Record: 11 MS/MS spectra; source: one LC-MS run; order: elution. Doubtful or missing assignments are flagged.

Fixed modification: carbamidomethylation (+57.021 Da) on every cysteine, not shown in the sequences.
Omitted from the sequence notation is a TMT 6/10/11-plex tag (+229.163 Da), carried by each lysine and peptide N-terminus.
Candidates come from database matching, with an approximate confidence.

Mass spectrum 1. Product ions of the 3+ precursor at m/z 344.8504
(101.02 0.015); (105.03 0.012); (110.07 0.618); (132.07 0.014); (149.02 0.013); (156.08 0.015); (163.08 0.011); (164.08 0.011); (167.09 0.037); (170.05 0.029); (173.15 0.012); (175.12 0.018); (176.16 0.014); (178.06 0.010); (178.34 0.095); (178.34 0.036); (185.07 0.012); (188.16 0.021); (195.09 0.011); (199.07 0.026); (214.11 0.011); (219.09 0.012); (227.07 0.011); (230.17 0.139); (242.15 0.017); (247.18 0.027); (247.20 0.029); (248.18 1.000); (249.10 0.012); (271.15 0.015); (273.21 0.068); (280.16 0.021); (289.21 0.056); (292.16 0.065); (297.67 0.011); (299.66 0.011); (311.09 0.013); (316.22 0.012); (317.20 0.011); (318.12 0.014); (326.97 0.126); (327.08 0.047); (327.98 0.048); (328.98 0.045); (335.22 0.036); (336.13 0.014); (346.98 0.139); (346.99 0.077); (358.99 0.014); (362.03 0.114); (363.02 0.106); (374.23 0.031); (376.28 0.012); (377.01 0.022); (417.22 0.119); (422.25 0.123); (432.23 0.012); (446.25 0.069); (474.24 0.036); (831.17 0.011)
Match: unassigned
Observed mass: 1031.529 Da

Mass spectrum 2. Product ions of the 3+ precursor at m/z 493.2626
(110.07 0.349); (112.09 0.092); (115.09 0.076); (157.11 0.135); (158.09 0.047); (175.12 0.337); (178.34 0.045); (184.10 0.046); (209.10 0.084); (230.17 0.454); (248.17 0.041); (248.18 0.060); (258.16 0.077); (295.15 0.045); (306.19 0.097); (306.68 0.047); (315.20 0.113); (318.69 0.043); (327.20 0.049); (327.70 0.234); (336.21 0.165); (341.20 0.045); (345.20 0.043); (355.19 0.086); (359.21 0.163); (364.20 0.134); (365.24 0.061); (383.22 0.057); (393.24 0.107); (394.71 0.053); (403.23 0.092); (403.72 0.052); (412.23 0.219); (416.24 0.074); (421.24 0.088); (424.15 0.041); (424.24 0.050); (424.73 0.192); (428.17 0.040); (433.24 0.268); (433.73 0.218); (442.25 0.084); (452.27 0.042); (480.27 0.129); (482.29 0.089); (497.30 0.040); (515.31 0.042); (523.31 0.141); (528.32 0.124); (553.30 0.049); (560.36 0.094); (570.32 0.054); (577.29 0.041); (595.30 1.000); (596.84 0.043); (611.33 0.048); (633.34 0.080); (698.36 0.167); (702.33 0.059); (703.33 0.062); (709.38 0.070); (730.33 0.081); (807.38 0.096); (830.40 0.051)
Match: YSDPDRRPSR (fairly confident)
Modified residues: only the fixed ones
Calculated mass: 1476.7636 Da
Explained intensity: 54%
Observed mass: 1476.766 Da
Stretches of unproven order: P4-D5, P8-S9
Assigned peaks:
m/z 175.12: y1 +R
m/z 359.21: y3 +PS
m/z 515.31: y4 +R
m/z 258.16: y4++
m/z 336.21: y5++ +R
m/z 442.25: y7++ +PD
m/z 393.24: b1 +Y
m/z 480.27: b2 +S
m/z 595.30: b3 +D
m/z 807.38: b5 +PD
m/z 157.11: y1-H2O
m/z 158.09: y1-NH3
m/z 341.20: y3-H2O
m/z 497.30: y4-H2O
m/z 327.20: y5-H2O++
m/z 327.70: y5-NH3++
m/z 433.24: y7-H2O++
m/z 433.73: y7-NH3++
m/z 577.29: b3-H2O
m/z 365.24: a1
m/z 452.27: a2
m/z 709.38: internal PDRRPS
m/z 112.09: immonium R-NH3
m/z 230.17: cleaved tag

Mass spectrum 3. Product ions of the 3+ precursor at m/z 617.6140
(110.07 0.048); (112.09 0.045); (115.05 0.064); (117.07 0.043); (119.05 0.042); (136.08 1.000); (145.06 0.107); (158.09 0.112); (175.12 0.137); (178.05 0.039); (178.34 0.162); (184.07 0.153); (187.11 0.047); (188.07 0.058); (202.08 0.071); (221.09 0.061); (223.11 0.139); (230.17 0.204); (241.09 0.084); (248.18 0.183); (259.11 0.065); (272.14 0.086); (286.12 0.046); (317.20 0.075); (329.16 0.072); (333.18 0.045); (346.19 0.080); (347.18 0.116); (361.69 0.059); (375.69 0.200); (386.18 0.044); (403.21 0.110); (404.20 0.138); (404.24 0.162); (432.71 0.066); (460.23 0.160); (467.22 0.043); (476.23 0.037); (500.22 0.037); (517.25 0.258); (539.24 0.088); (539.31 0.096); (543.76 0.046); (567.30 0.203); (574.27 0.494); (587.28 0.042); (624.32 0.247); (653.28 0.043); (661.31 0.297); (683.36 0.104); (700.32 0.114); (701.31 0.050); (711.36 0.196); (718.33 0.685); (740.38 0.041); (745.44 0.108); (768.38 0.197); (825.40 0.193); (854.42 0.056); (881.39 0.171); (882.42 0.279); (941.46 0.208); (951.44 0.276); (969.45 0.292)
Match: no confident match
Observed mass: 1849.820 Da

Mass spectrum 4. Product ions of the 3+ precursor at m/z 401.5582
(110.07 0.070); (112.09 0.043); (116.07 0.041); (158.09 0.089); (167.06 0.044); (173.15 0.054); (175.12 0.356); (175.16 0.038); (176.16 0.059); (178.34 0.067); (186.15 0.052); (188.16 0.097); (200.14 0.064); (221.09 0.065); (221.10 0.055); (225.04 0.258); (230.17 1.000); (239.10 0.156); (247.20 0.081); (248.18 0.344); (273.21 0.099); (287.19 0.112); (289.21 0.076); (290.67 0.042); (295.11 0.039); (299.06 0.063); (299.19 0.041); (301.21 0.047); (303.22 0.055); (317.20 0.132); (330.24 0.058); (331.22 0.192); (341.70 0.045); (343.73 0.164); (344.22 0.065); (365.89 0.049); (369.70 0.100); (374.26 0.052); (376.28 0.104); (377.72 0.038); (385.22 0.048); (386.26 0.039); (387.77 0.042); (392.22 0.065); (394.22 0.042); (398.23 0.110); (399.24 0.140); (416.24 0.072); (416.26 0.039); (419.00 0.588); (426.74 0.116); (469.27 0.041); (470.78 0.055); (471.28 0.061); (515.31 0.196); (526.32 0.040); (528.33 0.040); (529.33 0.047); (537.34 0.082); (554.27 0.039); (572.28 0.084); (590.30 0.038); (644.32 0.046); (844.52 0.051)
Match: no peptide assigned
Observed mass: 1201.653 Da

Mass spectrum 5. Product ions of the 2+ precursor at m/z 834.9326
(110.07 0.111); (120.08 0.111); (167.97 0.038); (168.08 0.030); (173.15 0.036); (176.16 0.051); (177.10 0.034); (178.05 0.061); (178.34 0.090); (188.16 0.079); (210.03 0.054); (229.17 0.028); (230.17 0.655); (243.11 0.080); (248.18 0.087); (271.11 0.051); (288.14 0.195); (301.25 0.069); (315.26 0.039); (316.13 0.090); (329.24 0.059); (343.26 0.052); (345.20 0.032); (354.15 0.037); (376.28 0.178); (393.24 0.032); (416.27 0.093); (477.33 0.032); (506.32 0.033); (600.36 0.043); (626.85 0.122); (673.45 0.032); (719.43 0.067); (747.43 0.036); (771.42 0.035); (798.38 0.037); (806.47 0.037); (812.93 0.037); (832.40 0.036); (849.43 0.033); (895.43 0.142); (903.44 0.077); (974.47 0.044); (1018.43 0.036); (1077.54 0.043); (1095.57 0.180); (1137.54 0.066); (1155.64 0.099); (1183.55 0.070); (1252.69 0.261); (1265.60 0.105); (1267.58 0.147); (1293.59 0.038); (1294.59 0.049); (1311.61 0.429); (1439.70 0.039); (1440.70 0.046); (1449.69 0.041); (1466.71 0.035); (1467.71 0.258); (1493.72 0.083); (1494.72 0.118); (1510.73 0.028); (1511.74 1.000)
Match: unidentified
Observed mass: 1667.851 Da

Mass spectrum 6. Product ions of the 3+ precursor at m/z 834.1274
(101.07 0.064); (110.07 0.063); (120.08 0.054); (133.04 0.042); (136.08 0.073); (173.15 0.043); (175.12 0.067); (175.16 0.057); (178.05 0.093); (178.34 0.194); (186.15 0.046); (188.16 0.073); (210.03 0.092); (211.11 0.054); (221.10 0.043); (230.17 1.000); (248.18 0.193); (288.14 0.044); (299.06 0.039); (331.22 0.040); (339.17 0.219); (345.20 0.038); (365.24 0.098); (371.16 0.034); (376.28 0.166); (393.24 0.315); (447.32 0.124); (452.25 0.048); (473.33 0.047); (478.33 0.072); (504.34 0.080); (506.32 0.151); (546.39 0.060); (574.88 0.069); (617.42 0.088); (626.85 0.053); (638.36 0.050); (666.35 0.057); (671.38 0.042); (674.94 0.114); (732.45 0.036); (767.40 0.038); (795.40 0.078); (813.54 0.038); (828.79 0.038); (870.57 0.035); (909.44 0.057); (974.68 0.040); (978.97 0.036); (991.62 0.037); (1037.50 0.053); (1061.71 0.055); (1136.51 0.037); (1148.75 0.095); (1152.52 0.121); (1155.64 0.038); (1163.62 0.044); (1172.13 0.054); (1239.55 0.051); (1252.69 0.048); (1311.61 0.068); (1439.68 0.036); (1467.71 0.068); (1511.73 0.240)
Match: no peptide assigned
Observed mass: 2499.360 Da

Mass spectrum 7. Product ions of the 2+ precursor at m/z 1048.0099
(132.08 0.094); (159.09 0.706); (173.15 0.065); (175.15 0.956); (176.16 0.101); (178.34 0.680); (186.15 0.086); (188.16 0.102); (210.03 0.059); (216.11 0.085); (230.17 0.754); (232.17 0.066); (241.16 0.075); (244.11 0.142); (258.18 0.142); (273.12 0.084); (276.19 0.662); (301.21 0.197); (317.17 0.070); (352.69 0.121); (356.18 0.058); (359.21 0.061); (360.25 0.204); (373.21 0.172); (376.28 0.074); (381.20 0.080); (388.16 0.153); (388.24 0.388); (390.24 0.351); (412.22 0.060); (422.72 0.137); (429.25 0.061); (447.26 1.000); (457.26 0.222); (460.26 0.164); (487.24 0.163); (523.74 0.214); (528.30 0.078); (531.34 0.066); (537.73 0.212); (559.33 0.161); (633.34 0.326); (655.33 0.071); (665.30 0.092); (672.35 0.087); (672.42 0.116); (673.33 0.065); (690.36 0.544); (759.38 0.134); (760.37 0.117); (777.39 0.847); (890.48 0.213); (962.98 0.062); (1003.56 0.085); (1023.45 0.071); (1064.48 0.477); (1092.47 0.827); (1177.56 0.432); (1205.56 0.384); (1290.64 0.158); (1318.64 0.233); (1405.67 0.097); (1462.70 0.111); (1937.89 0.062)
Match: no confident match
Observed mass: 2094.005 Da

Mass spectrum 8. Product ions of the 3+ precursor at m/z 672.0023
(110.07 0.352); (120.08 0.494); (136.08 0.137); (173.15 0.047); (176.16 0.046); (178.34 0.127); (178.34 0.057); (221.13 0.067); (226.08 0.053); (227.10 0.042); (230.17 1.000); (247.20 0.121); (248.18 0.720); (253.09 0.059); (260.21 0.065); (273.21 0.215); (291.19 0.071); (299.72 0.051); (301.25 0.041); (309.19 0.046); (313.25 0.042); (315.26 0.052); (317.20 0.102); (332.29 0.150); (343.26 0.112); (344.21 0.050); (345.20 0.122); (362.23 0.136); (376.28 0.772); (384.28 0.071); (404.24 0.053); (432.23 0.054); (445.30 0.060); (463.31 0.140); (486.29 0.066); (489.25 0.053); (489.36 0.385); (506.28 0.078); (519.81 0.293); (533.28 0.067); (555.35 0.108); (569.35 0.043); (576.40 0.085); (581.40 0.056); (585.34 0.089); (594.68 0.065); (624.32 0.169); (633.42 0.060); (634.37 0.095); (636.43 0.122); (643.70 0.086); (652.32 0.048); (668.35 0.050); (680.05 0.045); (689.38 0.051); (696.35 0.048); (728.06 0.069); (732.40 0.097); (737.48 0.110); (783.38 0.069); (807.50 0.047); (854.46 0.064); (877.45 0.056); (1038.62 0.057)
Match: unknown
Observed mass: 2012.985 Da

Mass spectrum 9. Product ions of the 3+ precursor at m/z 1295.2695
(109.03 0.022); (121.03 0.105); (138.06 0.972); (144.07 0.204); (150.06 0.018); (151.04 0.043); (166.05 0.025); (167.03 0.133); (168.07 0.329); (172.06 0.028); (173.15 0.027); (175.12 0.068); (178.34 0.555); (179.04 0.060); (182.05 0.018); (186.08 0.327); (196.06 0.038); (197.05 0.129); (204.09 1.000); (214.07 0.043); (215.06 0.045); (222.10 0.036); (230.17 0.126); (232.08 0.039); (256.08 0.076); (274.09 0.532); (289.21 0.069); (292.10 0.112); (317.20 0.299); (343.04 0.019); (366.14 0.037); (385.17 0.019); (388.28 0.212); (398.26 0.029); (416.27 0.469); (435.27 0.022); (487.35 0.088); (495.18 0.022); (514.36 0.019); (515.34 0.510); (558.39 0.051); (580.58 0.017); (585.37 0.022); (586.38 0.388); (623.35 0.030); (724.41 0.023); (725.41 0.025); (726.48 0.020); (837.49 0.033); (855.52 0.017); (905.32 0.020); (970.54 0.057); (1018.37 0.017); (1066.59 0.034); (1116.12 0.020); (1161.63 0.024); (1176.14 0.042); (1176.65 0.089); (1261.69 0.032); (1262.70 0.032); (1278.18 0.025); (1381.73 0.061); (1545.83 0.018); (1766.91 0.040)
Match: not identified
Observed mass: 3882.787 Da

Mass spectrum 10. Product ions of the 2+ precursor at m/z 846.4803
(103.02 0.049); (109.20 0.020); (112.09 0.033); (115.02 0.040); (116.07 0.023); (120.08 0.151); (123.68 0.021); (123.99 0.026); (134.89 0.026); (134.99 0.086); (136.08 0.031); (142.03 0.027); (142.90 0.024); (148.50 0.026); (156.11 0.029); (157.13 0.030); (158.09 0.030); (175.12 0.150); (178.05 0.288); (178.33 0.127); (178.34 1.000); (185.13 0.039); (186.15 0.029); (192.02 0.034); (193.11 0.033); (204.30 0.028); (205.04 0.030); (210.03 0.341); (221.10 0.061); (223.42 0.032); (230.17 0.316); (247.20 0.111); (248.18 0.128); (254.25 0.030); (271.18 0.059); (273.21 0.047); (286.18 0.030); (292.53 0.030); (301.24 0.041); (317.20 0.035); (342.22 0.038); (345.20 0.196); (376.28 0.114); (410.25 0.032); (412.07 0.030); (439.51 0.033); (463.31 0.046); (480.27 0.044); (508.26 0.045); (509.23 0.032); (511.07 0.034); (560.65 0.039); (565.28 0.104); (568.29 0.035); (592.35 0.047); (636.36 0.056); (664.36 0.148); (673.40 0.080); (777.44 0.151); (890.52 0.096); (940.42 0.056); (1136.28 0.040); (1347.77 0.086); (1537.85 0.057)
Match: DYGVLLEGSGLALR (fairly confident)
Modified residues: only the fixed ones
Calculated mass: 1690.9457 Da
Explained intensity: 32%
Observed mass: 1690.946 Da
Stretches of unproven order: G8-L13
Assigned peaks:
m/z 175.12: y1 +R
m/z 673.40: y7
m/z 1347.77: y13
m/z 345.20: b1 +D
m/z 508.26: b2 +Y
m/z 565.28: b3 +G
m/z 664.36: b4 +V
m/z 777.44: b5 +L
m/z 890.52: b6 +L
m/z 158.09: y1-NH3
m/z 271.18: y2-NH3
m/z 342.22: y3-NH3
m/z 317.20: a1
m/z 480.27: a2
m/z 636.36: a4
m/z 112.09: immonium R-NH3
m/z 136.08: immonium Y
m/z 230.17: cleaved tag

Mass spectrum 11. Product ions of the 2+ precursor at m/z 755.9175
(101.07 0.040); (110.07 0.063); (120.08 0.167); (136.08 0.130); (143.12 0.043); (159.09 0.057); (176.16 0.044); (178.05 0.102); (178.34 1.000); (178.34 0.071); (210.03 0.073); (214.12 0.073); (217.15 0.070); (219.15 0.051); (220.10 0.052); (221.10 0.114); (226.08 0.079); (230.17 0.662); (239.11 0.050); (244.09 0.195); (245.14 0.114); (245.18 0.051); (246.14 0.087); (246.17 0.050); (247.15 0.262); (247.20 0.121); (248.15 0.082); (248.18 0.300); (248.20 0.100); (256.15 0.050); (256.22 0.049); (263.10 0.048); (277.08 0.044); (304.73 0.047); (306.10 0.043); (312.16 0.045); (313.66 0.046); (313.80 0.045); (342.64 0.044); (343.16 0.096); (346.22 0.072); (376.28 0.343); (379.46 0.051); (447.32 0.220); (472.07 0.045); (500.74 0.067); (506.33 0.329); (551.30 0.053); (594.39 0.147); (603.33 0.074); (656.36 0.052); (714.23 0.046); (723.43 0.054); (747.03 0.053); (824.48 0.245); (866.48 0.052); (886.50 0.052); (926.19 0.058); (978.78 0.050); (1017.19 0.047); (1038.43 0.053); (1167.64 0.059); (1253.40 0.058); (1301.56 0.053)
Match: none found
Observed mass: 1509.820 Da

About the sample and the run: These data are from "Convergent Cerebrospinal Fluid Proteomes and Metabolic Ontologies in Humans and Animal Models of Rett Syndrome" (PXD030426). The study covers Homo sapiens and Rattus norvegicus. Tissue lysed in 8 M urea Tris buffer with protease and phosphatase inhibitors, trypsin digested overnight, TMT labelled and pooled; analysed on Orbitrap Fusion Lumos. The proteins underwent trypsin digestion. Data were collected with HCD fragmentation on Orbitrap Fusion Lumos.